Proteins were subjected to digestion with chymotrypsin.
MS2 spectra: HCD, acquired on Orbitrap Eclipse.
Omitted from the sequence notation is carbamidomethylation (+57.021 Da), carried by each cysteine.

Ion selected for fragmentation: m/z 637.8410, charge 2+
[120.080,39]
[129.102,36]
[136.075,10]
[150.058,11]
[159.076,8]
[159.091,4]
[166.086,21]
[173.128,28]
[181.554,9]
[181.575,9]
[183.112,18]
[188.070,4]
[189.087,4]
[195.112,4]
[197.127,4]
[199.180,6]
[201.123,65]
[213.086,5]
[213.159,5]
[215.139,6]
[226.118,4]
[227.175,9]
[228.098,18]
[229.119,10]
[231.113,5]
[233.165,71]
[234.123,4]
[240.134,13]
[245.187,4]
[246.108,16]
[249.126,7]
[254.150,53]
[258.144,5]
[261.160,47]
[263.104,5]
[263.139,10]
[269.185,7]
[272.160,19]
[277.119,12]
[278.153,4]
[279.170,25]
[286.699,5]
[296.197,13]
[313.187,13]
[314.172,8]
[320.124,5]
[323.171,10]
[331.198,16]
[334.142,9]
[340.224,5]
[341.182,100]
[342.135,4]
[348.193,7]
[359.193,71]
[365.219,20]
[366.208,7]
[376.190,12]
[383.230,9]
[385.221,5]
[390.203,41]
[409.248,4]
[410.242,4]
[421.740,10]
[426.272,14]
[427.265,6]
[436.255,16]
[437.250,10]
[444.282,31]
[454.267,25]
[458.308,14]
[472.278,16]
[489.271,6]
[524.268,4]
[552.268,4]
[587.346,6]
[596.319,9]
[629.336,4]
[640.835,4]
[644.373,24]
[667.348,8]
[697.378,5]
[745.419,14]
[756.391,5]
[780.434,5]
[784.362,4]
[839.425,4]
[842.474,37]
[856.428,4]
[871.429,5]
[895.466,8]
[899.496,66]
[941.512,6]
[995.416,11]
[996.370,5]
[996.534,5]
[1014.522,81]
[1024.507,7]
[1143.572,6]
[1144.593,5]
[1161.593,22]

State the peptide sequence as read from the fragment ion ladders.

For precursor m/z 637.8410 and charge 2+: neutral mass 1273.667 Da.

y-ion ladder, read starting at the C-terminus, from H2O plus a proton (19.018):
y2 245.187: +226.169 = possibly L/I + L/I
y4 458.308: +213.121 = possibly G + R, or N + V (order not shown)
y5 587.346: +129.038 = E
y6 644.373: +57.027 = G
y7 745.419: +101.046 = T
y8 842.474: +97.055 = P
y9 899.496: +57.022 = G
y10 1014.522: +115.026 = D
y11 1161.593: +147.071 = F
Mass difference, last y ion to MH+: 113.08 = L/I

b ladder, read from the N-terminal end, beginning with a proton (1.007):
b2 261.160: +260.153 = possibly F + L/I (order not shown)
b3 376.190: +115.030 = D
b? 1143.572: +767.382 = a gap of unknown composition
From the end of the b ladder to the whole peptide (MH+, less water): 113.09 = L/I

Given the precursor mass, the b ion at 1143.572 and the y ion at 245.187 break bonds that are 113.08 apart: L/I

The steps fix LFDGPTGE<gap 213.121>LL, where a mass stands for residues that they leave open. Read L as L or I.

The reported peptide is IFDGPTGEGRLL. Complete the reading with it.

213.121: GR, 213.123 by calculation
Its calculated mass is 1273.667 Da, and the precursor gives 1273.667.

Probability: 99%
Ion assignments: 1014.522: y10, 233.165: a2, 899.496: y9, 261.160: b2, 120.080: imm F, 842.474: y8, 644.373: y6, 1161.593: y11, 458.308: y4, 745.419: y7, 376.190: b3, 421.740: y8 2+, 227.175: y2-H2O, 348.193: a3, 1143.572: b11, 587.346: y5, 320.124: int FDG, 245.187: y2